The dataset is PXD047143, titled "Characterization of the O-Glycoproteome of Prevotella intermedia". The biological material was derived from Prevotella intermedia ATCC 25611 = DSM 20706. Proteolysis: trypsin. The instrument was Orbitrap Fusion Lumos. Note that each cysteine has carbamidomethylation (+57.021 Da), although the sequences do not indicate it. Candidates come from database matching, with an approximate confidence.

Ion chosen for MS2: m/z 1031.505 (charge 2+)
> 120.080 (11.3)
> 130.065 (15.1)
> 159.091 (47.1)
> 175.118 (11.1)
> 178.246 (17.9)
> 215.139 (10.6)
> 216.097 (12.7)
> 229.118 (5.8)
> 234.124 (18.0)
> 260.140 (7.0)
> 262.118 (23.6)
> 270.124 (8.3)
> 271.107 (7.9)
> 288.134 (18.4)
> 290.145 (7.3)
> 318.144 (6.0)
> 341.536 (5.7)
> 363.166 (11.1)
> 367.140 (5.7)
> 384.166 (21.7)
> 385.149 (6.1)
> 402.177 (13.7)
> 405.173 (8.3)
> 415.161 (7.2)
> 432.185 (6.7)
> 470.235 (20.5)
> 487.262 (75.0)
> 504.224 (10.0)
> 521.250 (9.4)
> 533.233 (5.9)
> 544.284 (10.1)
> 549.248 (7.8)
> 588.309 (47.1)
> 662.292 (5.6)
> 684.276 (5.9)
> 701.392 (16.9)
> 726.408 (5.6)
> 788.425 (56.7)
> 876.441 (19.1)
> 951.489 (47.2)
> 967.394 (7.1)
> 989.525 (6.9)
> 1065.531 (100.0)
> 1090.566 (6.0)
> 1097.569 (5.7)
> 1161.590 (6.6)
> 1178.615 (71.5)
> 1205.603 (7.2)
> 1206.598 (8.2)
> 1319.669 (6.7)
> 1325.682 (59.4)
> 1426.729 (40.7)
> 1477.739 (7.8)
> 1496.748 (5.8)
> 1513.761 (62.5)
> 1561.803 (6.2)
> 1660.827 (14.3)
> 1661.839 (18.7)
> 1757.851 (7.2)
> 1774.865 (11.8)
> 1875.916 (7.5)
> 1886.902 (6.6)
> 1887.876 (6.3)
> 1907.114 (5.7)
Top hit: WTNFSTFINYSITPNTR
Conf.: 99%
Modified residues: none; Elemental formula: C95H136N24O28; Monoisotopic mass: 2060.9956 Da; Bond coverage: 14 of 16; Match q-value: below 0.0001; Precursor neutral mass: 2060.995 Da
Annotation:
> 120.080 (11.3) = Imm-F
> 130.065 (15.1) = none
> 159.091 (47.1) = Imm-W
> 175.118 (11.1) = y1
> 178.246 (17.9) = none
> 215.139 (10.6) = internal IT
> 216.097 (12.7) = internal TN
> 229.118 (5.8) = none
> 234.124 (18.0) = internal NF-CO
> 260.140 (7.0) = a2
> 262.118 (23.6) = internal NF
> 270.124 (8.3) = b2-H2O
> 271.107 (7.9) = none
> 288.134 (18.4) = b2
> 290.145 (7.3) = none
> 318.144 (6.0) = none
> 341.536 (5.7) = none
> 363.166 (11.1) = internal TNF
> 367.140 (5.7) = none
> 384.166 (21.7) = b3-H2O
> 385.149 (6.1) = b3-NH3
> 402.177 (13.7) = b3
> 405.173 (8.3) = none
> 415.161 (7.2) = none
> 432.185 (6.7) = none
> 470.235 (20.5) = y4-NH3
> 487.262 (75.0) = y4
> 504.224 (10.0) = none
> 521.250 (9.4) = a4
> 533.233 (5.9) = none
> 544.284 (10.1) = none
> 549.248 (7.8) = b4
> 588.309 (47.1) = y5
> 662.292 (5.6) = none
> 684.276 (5.9) = none
> 701.392 (16.9) = y6
> 726.408 (5.6) = none
> 788.425 (56.7) = y7
> 876.441 (19.1) = none
> 951.489 (47.2) = y8
> 967.394 (7.1) = none
> 989.525 (6.9) = none
> 1065.531 (100.0) = y9
> 1090.566 (6.0) = none
> 1097.569 (5.7) = none
> 1161.590 (6.6) = y10-NH3
> 1178.615 (71.5) = y10
> 1205.603 (7.2) = none
> 1206.598 (8.2) = none
> 1319.669 (6.7) = none
> 1325.682 (59.4) = y11
> 1426.729 (40.7) = y12
> 1477.739 (7.8) = none
> 1496.748 (5.8) = y13-NH3
> 1513.761 (62.5) = y13
> 1561.803 (6.2) = none
> 1660.827 (14.3) = y14
> 1661.839 (18.7) = y14 iso1
> 1757.851 (7.2) = y15-NH3
> 1774.865 (11.8) = y15
> 1875.916 (7.5) = y16
> 1886.902 (6.6) = none
> 1887.876 (6.3) = b16
> 1907.114 (5.7) = none